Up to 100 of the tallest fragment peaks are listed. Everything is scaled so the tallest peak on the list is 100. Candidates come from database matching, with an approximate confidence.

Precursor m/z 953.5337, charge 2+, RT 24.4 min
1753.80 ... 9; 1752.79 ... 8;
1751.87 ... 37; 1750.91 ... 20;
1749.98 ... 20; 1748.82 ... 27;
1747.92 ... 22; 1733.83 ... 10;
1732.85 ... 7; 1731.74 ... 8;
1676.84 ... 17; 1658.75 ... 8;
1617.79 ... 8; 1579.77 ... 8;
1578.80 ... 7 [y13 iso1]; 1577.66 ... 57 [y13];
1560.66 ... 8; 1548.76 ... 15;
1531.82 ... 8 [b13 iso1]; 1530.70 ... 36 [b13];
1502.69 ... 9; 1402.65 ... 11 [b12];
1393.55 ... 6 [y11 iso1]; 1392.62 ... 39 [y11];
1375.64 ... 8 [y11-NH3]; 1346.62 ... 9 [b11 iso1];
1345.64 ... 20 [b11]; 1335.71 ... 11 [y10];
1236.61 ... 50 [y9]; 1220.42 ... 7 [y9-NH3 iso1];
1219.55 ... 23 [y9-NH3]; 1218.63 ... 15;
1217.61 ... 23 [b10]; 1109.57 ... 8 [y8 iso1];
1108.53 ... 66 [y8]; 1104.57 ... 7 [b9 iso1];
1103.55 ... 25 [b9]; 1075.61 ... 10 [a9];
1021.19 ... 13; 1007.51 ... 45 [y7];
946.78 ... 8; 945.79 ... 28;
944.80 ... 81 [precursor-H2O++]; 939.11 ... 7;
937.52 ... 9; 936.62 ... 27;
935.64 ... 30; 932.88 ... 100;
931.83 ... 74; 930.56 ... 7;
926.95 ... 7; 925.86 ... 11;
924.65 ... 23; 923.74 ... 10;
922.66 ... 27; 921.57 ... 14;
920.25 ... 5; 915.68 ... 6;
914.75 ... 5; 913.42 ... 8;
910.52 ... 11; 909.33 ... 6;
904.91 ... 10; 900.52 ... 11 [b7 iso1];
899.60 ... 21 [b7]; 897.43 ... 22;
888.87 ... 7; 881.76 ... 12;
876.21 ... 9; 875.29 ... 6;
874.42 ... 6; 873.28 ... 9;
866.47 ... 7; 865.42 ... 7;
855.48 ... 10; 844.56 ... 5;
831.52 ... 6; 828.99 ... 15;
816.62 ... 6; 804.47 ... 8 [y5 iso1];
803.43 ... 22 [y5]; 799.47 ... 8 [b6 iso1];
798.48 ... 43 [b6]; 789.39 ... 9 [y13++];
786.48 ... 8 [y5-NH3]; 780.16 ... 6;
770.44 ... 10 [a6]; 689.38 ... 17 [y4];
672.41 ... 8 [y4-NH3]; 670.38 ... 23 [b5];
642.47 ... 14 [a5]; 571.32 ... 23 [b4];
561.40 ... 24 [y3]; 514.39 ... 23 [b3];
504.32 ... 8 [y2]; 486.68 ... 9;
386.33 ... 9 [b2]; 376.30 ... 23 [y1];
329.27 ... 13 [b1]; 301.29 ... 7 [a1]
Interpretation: [TMT6plex]-VGQGVQTGFNQGQK[TMT6plex] (99%)
Error: +2.9 ppm
Matched intensity: 51%
Bonds covered: 12 of 13
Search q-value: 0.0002
Protein's organism: Mus musculus
Precursor neutral mass: 1905.053 Da

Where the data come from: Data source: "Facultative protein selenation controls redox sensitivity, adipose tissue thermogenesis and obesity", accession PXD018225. The sample comes from Mus musculus. Cleavage enzyme: trypsin. These are CID spectra acquired on LTQ Orbitrap Velos. MS2 resolution: low (0.5 m/z tolerance).